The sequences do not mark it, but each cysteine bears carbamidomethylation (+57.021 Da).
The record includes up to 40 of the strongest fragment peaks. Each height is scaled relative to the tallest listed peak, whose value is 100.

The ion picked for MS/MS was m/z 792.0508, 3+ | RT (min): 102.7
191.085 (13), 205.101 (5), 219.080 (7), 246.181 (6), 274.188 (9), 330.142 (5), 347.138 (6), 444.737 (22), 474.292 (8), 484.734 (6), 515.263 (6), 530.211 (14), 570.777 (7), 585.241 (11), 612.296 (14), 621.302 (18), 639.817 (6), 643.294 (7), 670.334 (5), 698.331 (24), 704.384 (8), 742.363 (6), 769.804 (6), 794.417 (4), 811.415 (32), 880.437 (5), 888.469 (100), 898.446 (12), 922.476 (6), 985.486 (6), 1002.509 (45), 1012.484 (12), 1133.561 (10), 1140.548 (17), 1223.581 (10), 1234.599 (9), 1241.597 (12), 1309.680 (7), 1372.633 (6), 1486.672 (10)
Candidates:
- SMGATHIISGGQTMNPSTEDIVK | confident, 99%
Mods: none | Elemental formula: C98H164N28O36S2 | Precursor error: +0.1 ppm | Intensity explained: 89% | Source protein: Uncharacterized protein SAV1226 (SAV1226, Q99UP2) | Protein positions: 350-372 | Protein's organism: Staphylococcus aureus | Measured neutral mass: 2373.131 Da
Annotation:
191.085 13 a2
205.101 5 unknown
219.080 7 b2
246.181 6 y2
274.188 9 unknown
330.142 5 int. SGGQ
347.138 6 b4
444.737 22 y8 2+
474.292 8 y4
484.734 6 unknown
515.263 6 unknown
530.211 14 int. PSTED
570.777 7 b12 2+
585.241 11 b6
612.296 14 b13-H2O 2+
621.302 18 b13 2+
639.817 6 unknown
643.294 7 int. PSTEDI
670.334 5 a7
698.331 24 b7
704.384 8 y6
742.363 6 unknown
769.804 6 unknown
794.417 4 unknown
811.415 32 b8
880.437 5 b9-H2O
888.469 100 y8
898.446 12 b9
922.476 6 unknown
985.486 6 y9-NH3
1002.509 45 y9
1012.484 12 b11
1133.561 10 y10
1140.548 17 b12
1223.581 10 b13-H2O
1234.599 9 y11
1241.597 12 b13
1309.680 7 unknown
1372.633 6 b14
1486.672 10 b15

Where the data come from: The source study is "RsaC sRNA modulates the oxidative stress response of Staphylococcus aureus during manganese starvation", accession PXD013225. The material is from Staphylococcus aureus. Conditions of this sample: material: cytoplasmic proteins; method: label-free nanoLC-MS/MS. Protease used: trypsin.